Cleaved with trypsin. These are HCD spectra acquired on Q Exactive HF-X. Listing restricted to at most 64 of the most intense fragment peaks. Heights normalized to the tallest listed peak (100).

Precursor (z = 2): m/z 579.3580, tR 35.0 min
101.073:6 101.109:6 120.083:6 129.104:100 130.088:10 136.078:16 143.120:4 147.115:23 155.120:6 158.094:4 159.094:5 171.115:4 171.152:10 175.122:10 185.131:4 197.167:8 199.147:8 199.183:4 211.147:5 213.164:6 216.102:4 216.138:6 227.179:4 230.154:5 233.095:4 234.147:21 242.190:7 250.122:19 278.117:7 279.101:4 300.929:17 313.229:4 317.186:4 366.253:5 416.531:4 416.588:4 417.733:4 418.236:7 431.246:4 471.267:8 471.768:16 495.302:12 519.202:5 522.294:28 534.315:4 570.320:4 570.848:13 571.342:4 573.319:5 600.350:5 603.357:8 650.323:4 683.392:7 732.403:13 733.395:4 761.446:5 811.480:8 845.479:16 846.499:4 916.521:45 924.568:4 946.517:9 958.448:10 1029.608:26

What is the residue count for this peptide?
10 residues long.

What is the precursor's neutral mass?
The neutral mass is 1156.701 Da, from (m/z − 1.00728) × 2.

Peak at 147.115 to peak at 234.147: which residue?
Gap: 87.032 | Match: serine (S) | Residue mass: 87.032

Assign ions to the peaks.
  147.115 y(1) +K
  234.147 y(2) +S
  603.357 y(5) +QQI
  732.403 y(6) +E
  845.479 y(7) +L
  916.521 y(8) +A
  1029.608 y(9) +L
  242.190 b(2) +KL
  313.229 b(3) +A
  811.480 b(7)
  924.568 b(8) +I
  129.104 y(1)-H2O
  130.088 y(1)-NH3
  216.138 y(2)-H2O
  101.109 a(1)
  570.848 precursor-NH3++
  101.073 imm Q

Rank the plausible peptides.
KLALEQQISK
Chance of being right: 0.99
Next best: nothing close

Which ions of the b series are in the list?
b2, b3, b7 and b8.

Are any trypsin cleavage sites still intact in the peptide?
The count is 1, after K1.